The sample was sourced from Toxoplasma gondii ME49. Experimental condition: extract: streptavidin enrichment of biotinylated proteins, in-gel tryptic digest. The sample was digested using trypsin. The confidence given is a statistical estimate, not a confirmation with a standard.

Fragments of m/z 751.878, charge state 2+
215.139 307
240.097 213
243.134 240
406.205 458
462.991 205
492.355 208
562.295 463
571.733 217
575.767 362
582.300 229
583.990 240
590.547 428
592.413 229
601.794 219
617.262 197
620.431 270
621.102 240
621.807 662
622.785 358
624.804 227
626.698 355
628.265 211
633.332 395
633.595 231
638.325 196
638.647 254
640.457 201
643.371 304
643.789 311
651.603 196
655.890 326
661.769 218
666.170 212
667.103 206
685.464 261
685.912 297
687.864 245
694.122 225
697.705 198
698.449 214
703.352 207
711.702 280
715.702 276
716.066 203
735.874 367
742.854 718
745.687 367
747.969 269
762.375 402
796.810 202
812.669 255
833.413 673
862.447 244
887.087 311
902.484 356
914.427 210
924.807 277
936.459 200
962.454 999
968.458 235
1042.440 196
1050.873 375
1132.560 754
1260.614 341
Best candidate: LEQGLEAEAGVGSSR
Certainty: very strong
Close rivals: none
Modified residues: none
Monoisotopic mass: 1501.7372 Da
Source protein: AP2 domain transcription factor AP2XII-1 (AP2XII1, S8EQW3)
Order not shown by the fragments: L1-E2, G4-L5, G10-V11, G12-R15
Peak assignments:
ion	m/z
a2	215.14
b2	243.13
y4	406.21
y6	562.30
y13-H2O++	621.81
y7	633.33
y8	762.38
y9	833.41
y10	962.45
y12	1132.56
y13	1260.61